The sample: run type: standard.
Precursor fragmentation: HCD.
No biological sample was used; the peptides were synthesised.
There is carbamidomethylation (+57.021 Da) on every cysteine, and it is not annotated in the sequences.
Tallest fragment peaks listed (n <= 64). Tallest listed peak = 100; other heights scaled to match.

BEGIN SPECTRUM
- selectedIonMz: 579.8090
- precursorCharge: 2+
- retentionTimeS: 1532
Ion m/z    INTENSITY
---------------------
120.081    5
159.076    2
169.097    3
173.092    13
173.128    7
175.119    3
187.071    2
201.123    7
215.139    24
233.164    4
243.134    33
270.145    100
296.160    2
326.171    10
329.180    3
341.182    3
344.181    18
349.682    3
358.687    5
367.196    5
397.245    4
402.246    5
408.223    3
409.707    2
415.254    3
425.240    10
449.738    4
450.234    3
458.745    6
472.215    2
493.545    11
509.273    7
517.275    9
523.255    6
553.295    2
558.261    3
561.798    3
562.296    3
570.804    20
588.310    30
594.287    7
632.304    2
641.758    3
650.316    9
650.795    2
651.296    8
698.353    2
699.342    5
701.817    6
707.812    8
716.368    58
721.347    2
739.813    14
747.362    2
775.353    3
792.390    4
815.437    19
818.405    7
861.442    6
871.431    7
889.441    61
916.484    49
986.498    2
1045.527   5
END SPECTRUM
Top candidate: LETVQADNIR - 0.99
Molecular formula: C48H83N15O18
Mass error: -0.5 ppm
Measured neutral mass: 1157.603 Da
Order not fixed by the main ion series: N8-I9
Identified fragments: 716.368 y6+; 916.484 y8+; 243.134 b2+; 588.310 y5+; 215.139 a2+; 570.804 parent-H2O++; 815.437 y7+; 344.181 b3+; 425.240 b4-H2O+; 326.171 b3-H2O+; 517.275 y4+; 173.128 internal TV-CO; 201.123 internal TV; 458.745 y8++; 358.687 y6++; 699.342 y6-NH3+; 1045.527 y9+; 402.246 y3+; 449.738 y8-H2O++; 450.234 y8-NH3++; 175.119 y1+; 408.223 y7++; 329.180 internal TVQ; 349.682 y6-H2O++; 187.071 internal AD; 698.353 y6-H2O+; 159.076 internal AD-CO; 553.295 b5-H2O+